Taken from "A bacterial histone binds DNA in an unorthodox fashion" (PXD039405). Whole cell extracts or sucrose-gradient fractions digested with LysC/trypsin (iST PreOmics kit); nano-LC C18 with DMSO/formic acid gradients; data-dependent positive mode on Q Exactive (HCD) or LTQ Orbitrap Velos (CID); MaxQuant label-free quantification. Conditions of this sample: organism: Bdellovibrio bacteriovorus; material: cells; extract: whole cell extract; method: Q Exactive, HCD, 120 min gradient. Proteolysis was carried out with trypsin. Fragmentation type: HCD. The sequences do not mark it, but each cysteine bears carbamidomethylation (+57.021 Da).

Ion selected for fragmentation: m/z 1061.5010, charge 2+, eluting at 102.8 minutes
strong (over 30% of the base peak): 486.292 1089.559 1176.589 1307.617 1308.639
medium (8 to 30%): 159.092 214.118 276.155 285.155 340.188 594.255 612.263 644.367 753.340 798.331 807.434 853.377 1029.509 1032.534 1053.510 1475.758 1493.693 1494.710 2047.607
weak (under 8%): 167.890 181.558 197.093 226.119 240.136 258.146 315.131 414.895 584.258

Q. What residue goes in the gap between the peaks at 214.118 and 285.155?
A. Observed difference: 71.037. Matching residue: alanine (A). Residue mass: 71.037.

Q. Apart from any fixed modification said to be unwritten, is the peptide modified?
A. No, none.

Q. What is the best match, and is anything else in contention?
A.
1. VNAENTWMSGPQYGTPIEK (very high, 99%)

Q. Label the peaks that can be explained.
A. Imm-W (159.092), b2-NH3 (197.093), b2 (214.118), internal PQ (226.119), y2-H2O (258.146), y2 (276.155), b3 (285.155), internal NAE (315.131), internal PIE (340.188), y4 (486.292), b6-NH3 (612.263), y6 (644.367), b7-NH3 (798.331), y7 (807.434), y9 (1032.534), y10 (1089.559), y11 (1176.589), y12 (1307.617), y13 (1493.693)

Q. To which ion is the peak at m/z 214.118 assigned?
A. You are looking at b2 at m/z 214.118, which corresponds to the first 2 residues (VN), charge 1+.

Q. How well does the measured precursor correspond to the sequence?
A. Taking 1061.4991 as the calculated m/z, the error equals +1.8 ppm.

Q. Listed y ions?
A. y2, y4, y6, y7, y9, y10, y11, y12 and y13.

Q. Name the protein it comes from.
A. Outer membrane protein beta-barrel domain-containing protein (B9G79_11145, A0A1Z3N9I5, Bdellovibrio bacteriovorus), residues 364 to 382.